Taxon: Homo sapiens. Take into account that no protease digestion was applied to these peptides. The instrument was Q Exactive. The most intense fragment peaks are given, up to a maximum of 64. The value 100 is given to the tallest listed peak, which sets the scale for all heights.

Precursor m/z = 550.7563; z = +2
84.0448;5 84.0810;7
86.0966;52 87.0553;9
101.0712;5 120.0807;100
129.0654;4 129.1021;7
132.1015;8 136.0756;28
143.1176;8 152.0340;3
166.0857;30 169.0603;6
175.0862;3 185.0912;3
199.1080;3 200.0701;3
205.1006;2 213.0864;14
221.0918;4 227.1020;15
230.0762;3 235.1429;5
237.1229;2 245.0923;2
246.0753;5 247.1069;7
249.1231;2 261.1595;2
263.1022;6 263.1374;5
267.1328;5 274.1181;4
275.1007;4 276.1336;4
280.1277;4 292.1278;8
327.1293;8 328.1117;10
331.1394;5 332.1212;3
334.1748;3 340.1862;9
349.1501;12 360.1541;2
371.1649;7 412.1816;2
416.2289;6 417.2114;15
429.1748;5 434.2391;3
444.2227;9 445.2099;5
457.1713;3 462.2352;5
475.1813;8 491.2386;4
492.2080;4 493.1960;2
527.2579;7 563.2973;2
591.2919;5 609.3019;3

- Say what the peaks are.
  m/z 166.0857: y1 +F
m/z 280.1277: y2 +N
m/z 492.2080: y4 +PD
m/z 292.1278: b2 +QY
m/z 349.1501: b3 +G
m/z 462.2352: b4 +I
m/z 609.3019: b5 +F
m/z 263.1022: y2-NH3
m/z 475.1813: y4-NH3
m/z 274.1181: b2-H2O
m/z 275.1007: b2-NH3
m/z 331.1394: b3-H2O
m/z 332.1212: b3-NH3
m/z 444.2227: b4-H2O
m/z 445.2099: b4-NH3
m/z 591.2919: b5-H2O
m/z 101.0712: a1
m/z 434.2391: a4
m/z 185.0912: int. PD-CO
m/z 213.0864: int. PD
m/z 221.0918: int. YG
m/z 230.0762: int. DN
m/z 261.1595: int. IF
m/z 327.1293: int. PDN
m/z 334.1748: int. YGI
m/z 360.1541: int. FPD
m/z 84.0448: imm. Q-NH3
m/z 86.0966: imm. L/I
m/z 87.0553: imm. N
m/z 120.0807: imm. F
m/z 136.0756: imm. Y

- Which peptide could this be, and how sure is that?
  QYGIFPDNF
Conf.: 99%

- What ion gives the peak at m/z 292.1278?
  The ion observed at m/z 292.1278 is b2. It represents the first 2 residues (QY), charge 1+.

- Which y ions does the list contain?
  y1, y2 and y4.

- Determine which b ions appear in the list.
  b2, b3, b4 and b5.

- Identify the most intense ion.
  Peak m/z 120.0807 -> imm. F: the immonium ion of phenylalanine.